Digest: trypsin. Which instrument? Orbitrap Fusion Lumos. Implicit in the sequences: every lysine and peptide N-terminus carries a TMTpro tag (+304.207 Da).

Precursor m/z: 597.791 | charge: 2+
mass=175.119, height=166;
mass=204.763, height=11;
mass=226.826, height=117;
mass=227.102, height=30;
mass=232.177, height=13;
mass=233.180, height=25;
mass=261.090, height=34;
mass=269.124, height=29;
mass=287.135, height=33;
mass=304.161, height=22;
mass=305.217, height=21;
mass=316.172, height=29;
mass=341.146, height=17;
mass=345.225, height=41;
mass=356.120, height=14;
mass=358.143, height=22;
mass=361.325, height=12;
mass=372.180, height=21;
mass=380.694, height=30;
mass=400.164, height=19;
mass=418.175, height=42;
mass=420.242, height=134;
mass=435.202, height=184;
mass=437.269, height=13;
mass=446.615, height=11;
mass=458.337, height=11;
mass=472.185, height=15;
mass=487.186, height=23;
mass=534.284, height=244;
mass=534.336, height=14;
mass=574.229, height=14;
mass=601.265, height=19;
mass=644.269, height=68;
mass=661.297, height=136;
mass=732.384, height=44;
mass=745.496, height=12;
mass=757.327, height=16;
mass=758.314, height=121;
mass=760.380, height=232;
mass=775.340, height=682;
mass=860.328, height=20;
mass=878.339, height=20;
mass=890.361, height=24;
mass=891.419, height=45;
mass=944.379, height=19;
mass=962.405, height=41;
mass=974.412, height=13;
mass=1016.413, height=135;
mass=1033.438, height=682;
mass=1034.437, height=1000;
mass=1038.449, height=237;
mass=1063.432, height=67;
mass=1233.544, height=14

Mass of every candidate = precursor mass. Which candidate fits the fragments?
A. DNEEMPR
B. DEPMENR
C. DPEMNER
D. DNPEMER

Choose D, DNPEMER. Matched fragment ions of the b and y series: 5 for A, 3 for B, 5 for C and 9 for D.

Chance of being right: 99%
Assignments: 175.119 y1; 227.102 int PE; 261.090 int EM; 287.135 y2-NH3; 304.161 y2; 305.217 cleaved tag; 341.146 int NPE; 358.143 int PEM; 418.175 y3-NH3; 420.242 b1; 435.202 y3; 472.185 int NPEM; 487.186 int PEME; 534.284 b2; 644.269 y5-NH3; 661.297 y5; 732.384 a4; 757.327 y6-H2O; 758.314 y6-NH3; 760.380 b4; 775.340 y6; 891.419 b5